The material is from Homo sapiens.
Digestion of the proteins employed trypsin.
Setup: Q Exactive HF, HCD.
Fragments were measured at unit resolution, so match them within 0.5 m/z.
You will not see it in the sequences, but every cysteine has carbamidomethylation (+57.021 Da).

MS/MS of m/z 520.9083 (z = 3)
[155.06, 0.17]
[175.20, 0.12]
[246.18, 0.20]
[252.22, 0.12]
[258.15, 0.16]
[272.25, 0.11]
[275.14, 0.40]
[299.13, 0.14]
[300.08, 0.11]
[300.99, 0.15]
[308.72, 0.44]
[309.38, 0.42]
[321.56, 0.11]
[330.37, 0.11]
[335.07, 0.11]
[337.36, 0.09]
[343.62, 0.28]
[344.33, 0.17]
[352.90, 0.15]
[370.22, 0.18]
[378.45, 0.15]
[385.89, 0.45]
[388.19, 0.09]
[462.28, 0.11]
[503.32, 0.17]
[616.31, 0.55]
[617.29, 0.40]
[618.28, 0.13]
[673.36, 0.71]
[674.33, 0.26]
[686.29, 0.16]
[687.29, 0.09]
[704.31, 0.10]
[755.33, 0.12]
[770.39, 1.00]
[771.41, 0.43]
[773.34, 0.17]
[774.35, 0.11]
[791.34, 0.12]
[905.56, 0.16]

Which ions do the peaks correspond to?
{"y1 +R": 175.20, "y2 +A": 246.18, "y4 +SE": 462.28, "y6 +PG": 616.31, "y6²⁺": 308.72, "y7 +G": 673.36, "y7²⁺": 337.36, "y8 +P": 770.39, "y8²⁺": 385.89, "b2 +HH": 275.14, "b3 +L": 388.19, "b4 +D": 503.32, "b4²⁺": 252.22, "b5²⁺ +N": 309.38, "b6 +S": 704.31, "b6²⁺": 352.90, "b7 +S": 791.34, "b3-H2O": 370.22, "b6-H2O": 686.29, "b7-H2O": 773.34, "y7+i": 674.33, "y8+i": 771.41, "b7-H2O+i": 774.35}

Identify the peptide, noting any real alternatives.
  HHLDNSSPGPGSEAR [99%]

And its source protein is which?
Ataxin-2-like protein (ATXN2L, Q8WWM7), residues 385 to 399.

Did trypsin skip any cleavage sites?
No, none.